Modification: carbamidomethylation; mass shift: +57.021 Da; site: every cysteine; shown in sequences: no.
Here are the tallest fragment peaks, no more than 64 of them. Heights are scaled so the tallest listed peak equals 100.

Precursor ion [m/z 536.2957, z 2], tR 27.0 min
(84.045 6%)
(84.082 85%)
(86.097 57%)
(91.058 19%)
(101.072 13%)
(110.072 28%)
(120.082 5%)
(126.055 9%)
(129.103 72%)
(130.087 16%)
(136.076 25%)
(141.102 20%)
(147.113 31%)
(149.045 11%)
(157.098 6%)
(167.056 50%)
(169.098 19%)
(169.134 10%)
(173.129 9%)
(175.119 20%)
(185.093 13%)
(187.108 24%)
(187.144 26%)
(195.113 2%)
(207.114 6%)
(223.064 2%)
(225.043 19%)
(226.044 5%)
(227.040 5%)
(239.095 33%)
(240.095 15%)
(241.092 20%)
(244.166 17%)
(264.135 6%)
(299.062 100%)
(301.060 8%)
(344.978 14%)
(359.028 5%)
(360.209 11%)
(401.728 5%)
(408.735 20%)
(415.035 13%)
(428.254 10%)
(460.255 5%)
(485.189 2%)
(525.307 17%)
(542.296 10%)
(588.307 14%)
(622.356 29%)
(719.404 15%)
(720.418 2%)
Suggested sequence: APSPPPPPPSK
Confidence: 99%
Formula: C50H78N12O14
Calculated monoisotopic mass: 1070.5760 Da
Bond coverage: 7 of 10
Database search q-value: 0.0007
Observed mass: 1070.577 Da
Stretches of unproven order: A1-P2, P8-S10
Assigned peaks:
  84.082 K-NH3 immonium
  129.103 y(1)-H2O
  130.087 y(1)-NH3
  141.102 a(2)
  147.113 y(1)
  169.098 b(2)
  360.209 y(7)^2
  408.735 y(8)^2
  428.254 y(4)
  525.307 y(5)
  622.356 y(6)
  719.404 y(7)

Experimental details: Organism: Arabidopsis thaliana. Conditions of this sample: strain: Col-0; material: roots; treatment: naphthyl acetic acid; dose: 5 µM; time: 3 days after treatment (17 days growth); medium: 0.3x Murashige and Skoog, 1% sucrose, liquid; extract: anti-GFP co-immunoprecipitation of crosslinked microsomes. The proteins underwent trypsin digestion. The peptides were measured on Q Exactive.